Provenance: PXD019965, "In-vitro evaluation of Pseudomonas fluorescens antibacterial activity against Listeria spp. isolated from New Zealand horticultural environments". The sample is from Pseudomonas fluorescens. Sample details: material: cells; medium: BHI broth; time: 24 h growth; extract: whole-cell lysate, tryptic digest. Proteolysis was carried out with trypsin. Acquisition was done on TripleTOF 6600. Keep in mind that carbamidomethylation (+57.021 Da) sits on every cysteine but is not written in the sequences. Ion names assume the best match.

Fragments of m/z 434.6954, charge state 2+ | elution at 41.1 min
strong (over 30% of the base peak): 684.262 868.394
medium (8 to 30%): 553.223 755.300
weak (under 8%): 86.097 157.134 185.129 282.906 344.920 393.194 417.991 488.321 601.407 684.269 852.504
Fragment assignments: 393.194 is y3 | 553.223 is y4 | 684.262 is y5 | 755.300 is y6 | 185.129 is b2 | 157.134 is a2 | 86.097 is imm L/I
Proposed sequence: LAMCSMR
Estimated confidence: 99%
Modifications: only the fixed ones
Elemental formula: C33H61N11O10S3
Error: -0.3 ppm
Backbone bonds with an ion: 4 of 6
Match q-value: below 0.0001
Source protein: Beta sliding clamp (dnaN, A0A5E6RN74)
Organism: Pseudomonas fluorescens
Observed mass: 867.376 Da
Order not fixed by the main ion series: S5-R7